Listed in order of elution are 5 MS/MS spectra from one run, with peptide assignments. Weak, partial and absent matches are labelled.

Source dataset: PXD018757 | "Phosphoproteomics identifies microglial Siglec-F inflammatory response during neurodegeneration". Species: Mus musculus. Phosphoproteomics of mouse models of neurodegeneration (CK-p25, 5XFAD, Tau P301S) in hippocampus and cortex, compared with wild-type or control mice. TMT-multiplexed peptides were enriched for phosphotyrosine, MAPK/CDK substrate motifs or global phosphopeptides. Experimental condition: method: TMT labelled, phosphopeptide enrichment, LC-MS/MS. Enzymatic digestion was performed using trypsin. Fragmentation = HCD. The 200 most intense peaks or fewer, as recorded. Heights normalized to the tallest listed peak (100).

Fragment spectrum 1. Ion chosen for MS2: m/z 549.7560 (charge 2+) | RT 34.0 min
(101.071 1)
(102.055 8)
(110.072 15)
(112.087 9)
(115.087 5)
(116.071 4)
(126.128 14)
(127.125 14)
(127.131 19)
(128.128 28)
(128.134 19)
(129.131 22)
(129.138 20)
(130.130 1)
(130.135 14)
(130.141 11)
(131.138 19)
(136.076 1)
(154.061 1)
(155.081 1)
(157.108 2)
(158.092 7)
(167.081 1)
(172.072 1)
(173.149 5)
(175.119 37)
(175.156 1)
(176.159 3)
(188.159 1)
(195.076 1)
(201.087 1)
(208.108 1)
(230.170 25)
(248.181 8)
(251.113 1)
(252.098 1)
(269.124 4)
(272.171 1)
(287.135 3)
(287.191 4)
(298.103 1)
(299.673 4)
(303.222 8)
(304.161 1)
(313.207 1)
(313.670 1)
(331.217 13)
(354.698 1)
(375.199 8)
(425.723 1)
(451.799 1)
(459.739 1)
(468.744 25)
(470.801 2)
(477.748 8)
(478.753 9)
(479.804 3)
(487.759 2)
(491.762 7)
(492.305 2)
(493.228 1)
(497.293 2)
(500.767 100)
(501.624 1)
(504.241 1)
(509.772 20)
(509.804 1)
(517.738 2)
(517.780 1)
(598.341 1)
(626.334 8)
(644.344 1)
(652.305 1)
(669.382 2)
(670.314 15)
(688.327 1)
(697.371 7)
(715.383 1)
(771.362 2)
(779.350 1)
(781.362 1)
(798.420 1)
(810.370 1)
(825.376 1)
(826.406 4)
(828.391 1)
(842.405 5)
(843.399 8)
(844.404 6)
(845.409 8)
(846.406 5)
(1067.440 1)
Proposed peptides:
1. (tmt)-TPS(ph)EAER | 70%
2. (tmt)-T(ph)PSEAER | 30%
The peaks do not settle the modification site.
Peak annotations (top candidate):
500.77: p-H3PO4++
175.12: y1
128.13: reporter ion
230.17: tag ion
129.13: reporter ion
129.14: reporter ion
127.13: reporter ion
131.14: reporter ion
128.13: reporter ion
670.31: y6-H3PO4
127.13: reporter ion
126.13: reporter ion
130.14: reporter ion
331.22: b1
130.14: reporter ion
112.09: Imm-R-NH3
102.06: Imm-E
626.33: b4-H3PO4
375.20: y3
303.22: a1
158.09: y1-NH3
697.37: b5-H3PO4
826.41: b6-H3PO4
287.14: y2-NH3
497.29: b3-H3PO4
157.11: y1-H2O
201.09: int. EA
504.24: y4
130.13: reporter ion
304.16: y2

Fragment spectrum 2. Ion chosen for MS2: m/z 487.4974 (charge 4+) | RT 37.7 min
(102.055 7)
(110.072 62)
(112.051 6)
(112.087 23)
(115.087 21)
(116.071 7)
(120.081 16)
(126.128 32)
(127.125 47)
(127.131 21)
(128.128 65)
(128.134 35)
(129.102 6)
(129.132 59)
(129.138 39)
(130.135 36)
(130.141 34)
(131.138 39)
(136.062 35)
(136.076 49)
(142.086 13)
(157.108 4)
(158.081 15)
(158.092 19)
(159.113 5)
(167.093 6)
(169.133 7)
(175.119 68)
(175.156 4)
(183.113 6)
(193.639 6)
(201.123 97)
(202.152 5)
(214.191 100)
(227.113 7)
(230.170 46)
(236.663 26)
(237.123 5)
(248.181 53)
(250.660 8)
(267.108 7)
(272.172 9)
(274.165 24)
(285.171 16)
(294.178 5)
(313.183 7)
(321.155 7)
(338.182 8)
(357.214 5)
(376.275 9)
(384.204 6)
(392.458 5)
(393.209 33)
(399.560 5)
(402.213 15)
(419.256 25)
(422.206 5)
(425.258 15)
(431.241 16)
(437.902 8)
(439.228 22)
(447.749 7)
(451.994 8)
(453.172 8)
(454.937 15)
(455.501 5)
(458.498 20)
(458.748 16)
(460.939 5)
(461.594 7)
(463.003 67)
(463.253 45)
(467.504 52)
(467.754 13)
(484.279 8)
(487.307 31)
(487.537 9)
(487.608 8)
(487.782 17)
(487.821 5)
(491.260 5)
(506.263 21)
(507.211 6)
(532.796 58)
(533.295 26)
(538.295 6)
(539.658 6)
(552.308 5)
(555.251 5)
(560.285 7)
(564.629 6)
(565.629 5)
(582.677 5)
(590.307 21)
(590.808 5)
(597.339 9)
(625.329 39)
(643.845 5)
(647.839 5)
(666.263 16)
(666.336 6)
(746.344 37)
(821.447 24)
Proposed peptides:
1. (tmt)-RNS(ph)TDSRPVSVTYR | 80%
2. (tmt)-RNST(ph)DSRPVSVTYR | 15%
The peaks do not settle the modification site.
Peak annotations (top candidate):
175.12: y1
463.00: p-H3PO4++++
128.13: reporter ion
129.13: reporter ion
532.80: y9++
136.08: Imm-Y
127.13: reporter ion
230.17: tag ion
463.25: p-H3PO4++++ isotope
129.14: reporter ion
131.14: reporter ion
625.33: y5
130.14: reporter ion
128.13: reporter ion
130.14: reporter ion
393.21: b5-H3PO4++
126.13: reporter ion
533.30: y9++ isotope
821.45: y7
112.09: Imm-R-NH3
439.23: y3
127.13: reporter ion
590.31: y10++
158.09: y1-NH3
285.17: b3-H3PO4++
484.28: int. PVSVT
250.66: b2++
338.18: y2
321.16: y2-NH3
538.30: y4
193.64: b1++
555.25: b7-NH3++
422.21: y3-NH3
590.81: y10++ isotope
157.11: y1-H2O

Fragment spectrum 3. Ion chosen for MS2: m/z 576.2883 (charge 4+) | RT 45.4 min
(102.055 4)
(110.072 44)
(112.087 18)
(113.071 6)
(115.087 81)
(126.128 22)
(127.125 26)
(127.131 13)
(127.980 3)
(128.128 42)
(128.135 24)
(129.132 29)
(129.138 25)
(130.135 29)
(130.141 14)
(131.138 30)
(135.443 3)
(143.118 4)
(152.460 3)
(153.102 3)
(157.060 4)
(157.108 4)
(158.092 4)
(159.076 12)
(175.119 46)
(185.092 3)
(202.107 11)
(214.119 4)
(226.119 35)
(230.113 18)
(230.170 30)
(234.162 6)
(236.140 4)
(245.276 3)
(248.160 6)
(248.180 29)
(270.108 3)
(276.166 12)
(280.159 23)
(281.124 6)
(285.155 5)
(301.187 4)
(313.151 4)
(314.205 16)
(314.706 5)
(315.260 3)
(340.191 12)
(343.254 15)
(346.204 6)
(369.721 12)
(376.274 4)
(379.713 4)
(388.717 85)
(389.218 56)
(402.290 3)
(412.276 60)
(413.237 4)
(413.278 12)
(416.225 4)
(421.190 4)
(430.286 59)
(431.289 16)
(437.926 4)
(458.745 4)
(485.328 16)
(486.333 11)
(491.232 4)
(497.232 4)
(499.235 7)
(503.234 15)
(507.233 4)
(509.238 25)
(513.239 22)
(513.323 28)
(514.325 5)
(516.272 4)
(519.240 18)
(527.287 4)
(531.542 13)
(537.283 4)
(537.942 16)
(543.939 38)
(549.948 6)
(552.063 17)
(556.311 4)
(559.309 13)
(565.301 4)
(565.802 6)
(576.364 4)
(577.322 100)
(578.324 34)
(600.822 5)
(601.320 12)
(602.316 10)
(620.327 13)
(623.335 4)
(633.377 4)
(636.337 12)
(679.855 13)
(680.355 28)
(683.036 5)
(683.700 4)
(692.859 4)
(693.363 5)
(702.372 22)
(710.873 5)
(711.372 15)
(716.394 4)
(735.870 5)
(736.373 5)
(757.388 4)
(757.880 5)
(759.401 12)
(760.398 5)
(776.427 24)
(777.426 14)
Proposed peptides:
1. (tmt)-LS(ph)M(ox)PQSAAVNTTPPHNRR | 65%
2. (tmt)-LSM(ox)PQSAAVNTT(ph)PPHNRR | 15%
3. (tmt)-LSM(ox)PQS(ph)AAVNTTPPHNRR | 10%
The peaks do not settle the modification site.
Peak annotations (top candidate):
388.72: y6++
412.28: b2-H3PO4
389.22: y6++ isotope
175.12: y1
110.07: Imm-H
128.13: reporter ion
131.14: reporter ion
230.17: tag ion
130.14: reporter ion
129.13: reporter ion
127.13: reporter ion
129.14: reporter ion
776.43: y6
128.14: reporter ion
126.13: reporter ion
112.09: Imm-R-NH3
230.11: int. SAA
343.25: b1
130.14: reporter ion
777.43: y6 isotope
559.31: b3-H3PO4
127.13: reporter ion
413.28: b2-H3PO4 isotope
340.19: y5++
759.40: y6-NH3
602.32: int. PPHNR
710.87: y13++
285.16: int. AVN
760.40: y6-NH3 isotope
157.11: y1-H2O
313.15: int. PQS
158.09: y1-NH3
315.26: a1

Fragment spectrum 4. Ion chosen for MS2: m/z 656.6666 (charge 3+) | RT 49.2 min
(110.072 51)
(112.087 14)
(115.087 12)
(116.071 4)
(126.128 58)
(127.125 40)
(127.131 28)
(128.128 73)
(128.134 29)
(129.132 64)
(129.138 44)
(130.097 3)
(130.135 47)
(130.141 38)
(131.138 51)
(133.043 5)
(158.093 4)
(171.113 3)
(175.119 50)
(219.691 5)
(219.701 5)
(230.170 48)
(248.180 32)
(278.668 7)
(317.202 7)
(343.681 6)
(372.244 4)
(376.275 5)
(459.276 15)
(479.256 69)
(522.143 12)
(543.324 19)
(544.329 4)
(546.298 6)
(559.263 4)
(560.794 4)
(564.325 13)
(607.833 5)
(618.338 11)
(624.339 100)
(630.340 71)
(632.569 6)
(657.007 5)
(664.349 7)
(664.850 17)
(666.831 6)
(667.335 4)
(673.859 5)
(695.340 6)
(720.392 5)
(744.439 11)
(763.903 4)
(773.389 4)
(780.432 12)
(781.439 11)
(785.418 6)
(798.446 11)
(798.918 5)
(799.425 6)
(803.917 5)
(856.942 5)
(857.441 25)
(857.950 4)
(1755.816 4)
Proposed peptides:
1. (tmt)-AASPYS(ph)QRPASPTAVR | 70%
2. (tmt)-AASPYSQRPAS(ph)PTAVR | 20%
The peaks do not settle the modification site.
Peak annotations (top candidate):
128.13: reporter ion
129.13: reporter ion
126.13: reporter ion
131.14: reporter ion
175.12: y1
230.17: tag ion
130.14: reporter ion
129.14: reporter ion
127.13: reporter ion
130.14: reporter ion
128.13: reporter ion
127.13: reporter ion
543.32: y5
459.28: b3
112.09: Imm-R-NH3
780.43: y8-H2O
798.45: y8
781.44: y8-H2O isotope
664.35: b11-H3PO4++
799.43: b14-H3PO4++ isotope
798.92: b14-H3PO4++
158.09: y1-NH3
372.24: b2
544.33: y5 isotope

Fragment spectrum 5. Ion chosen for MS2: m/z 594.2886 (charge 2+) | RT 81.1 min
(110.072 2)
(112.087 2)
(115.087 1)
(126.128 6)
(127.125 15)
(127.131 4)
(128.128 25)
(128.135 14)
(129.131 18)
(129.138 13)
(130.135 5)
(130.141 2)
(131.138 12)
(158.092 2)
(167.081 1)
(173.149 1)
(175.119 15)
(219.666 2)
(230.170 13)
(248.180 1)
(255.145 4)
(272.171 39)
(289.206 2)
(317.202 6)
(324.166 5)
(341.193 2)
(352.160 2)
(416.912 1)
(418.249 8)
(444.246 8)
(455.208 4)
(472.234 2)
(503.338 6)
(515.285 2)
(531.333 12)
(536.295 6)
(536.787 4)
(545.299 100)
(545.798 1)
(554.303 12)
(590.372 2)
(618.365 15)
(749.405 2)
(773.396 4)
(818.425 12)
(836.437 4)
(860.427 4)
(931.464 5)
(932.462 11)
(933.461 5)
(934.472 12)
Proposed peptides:
1. (tmt)-STLSMS(ph)PR | 99%
Peak annotations:
545.30: p-H3PO4++
272.17: y2
128.13: reporter ion
129.13: reporter ion
175.12: y1
127.13: reporter ion
618.37: b4
128.14: reporter ion
129.14: reporter ion
230.17: tag ion
531.33: b3
818.43: b6-H3PO4
131.14: reporter ion
418.25: b2
317.20: b1
126.13: reporter ion
503.34: a3
130.14: reporter ion
255.15: y2-NH3
773.40: y7-H3PO4
127.13: reporter ion
112.09: Imm-R-NH3
158.09: y1-NH3
130.14: reporter ion
289.21: a1
341.19: y3-H3PO4
472.23: y4-H3PO4
749.41: b5
590.37: a4
545.80: p-H3PO4++ isotope